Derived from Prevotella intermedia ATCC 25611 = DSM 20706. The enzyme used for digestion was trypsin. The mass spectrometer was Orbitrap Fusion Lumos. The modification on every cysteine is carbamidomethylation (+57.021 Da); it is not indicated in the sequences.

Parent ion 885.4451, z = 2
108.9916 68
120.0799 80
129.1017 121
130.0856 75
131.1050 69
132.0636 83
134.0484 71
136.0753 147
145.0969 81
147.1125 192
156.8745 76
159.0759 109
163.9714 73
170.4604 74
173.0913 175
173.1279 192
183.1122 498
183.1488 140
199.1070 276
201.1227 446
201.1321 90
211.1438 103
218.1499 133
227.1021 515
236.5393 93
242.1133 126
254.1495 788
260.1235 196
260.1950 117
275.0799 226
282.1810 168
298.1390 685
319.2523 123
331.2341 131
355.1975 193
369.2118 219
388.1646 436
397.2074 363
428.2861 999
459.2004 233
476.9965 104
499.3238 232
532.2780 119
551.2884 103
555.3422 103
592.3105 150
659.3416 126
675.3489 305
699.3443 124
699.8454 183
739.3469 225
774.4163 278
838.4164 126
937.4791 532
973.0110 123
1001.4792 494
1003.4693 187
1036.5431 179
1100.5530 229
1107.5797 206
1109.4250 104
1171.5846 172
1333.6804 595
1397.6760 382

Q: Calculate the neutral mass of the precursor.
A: 1768.876 Da, which is the difference m/z − 1.00728 multiplied by 2.

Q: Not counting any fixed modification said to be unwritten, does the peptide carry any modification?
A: Yes, report oxidation on M11.

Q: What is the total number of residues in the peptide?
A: The peptide has 16 residues.

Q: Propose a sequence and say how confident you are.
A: ISATPEAVYVM(+15.99)CTAIK 99%

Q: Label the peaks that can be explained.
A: b3-H2O+ 254.1495, internal PEA 298.1390, y12-CH4SO+ 1333.6804, y8-CH4SO+ 937.4791, b2-H2O+ 183.1122, y8+ 1001.4792, b2+ 201.1227, y12+ 1397.6760, internal PEAV 397.2074, y6-CH4SO+ 675.3489, y7-CH4SO+ 774.4163, y9+ 1100.5530, y6+ 739.3469, y10-CH4SO+ 1107.5797, internal SAT 260.1235, b4-H2O+ 355.1975, a2+ 173.1279, y1+ 147.1125, y12++ iso1 699.8454, y9-CH4SO+ 1036.5431, y10+ 1171.5846, y5+ 592.3105, imm(Y) 136.0753, y3+ 331.2341, internal SAT-H2O 242.1133, y7+ 838.4164, internal PEAVYV 659.3416, y12++ 699.3443, y1-H2O+ 129.1017, y2+ 260.1950, y1-NH3+ 130.0856